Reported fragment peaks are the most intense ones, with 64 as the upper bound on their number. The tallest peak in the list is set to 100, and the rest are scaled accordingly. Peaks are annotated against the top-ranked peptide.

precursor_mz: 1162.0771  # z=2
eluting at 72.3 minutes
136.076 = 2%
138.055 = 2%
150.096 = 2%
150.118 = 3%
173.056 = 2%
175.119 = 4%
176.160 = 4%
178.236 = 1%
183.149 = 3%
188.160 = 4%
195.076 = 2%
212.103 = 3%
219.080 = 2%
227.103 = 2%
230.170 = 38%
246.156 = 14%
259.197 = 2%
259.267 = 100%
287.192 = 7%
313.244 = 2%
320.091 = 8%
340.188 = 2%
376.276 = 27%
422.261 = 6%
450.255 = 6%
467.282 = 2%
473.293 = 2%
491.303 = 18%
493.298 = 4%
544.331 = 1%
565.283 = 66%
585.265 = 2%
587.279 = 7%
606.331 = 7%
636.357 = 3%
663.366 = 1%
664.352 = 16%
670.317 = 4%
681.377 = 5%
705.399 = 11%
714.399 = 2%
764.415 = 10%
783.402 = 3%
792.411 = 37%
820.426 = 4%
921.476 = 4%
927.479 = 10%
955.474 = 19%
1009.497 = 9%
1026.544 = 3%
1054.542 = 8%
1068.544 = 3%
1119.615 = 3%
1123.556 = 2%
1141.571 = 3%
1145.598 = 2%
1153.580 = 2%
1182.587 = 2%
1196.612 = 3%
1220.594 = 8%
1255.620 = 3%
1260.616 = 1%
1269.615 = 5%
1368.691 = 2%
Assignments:
565.283: b3
230.170: whole tag
792.411: b5
376.276: y1
955.474: b6
491.303: y2
664.352: b4
705.399: y4
927.479: a6
764.415: a5
1054.542: b7
287.192: b1
606.331: y3
422.261: a2
450.255: b2
1269.615: y9
820.426: y5
921.476: y6
1068.544: y7
1026.544: a7
1255.620: b9
636.357: a4
1141.571: b8
1123.556: b8-H2O
136.076: immonium Y
1368.691: y10
1182.587: y8
473.293: y2-H2O
259.197: a1
What it could be:
1. [TMT6plex]-GYDVQYVSNFTDVDDK[TMT6plex] (near certain)
Mods: a TMT 6/10/11-plex tag on the N-terminus and a TMT 6/10/11-plex tag on K16; Formula: C98[13C]8H157N21[15N]2O35; Intensity explained: 60%; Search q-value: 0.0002; Protein's organism: Bacillus subtilis

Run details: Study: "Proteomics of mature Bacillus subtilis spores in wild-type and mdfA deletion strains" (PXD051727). The specimen is from Bacillus subtilis PY79. Recorded for this sample: strain: PY79; material: mature spores; extract: high pH reversed-phase peptide fraction; fraction: 2. Enzyme used for proteolysis: trypsin. The instrument in this experiment was Orbitrap Fusion.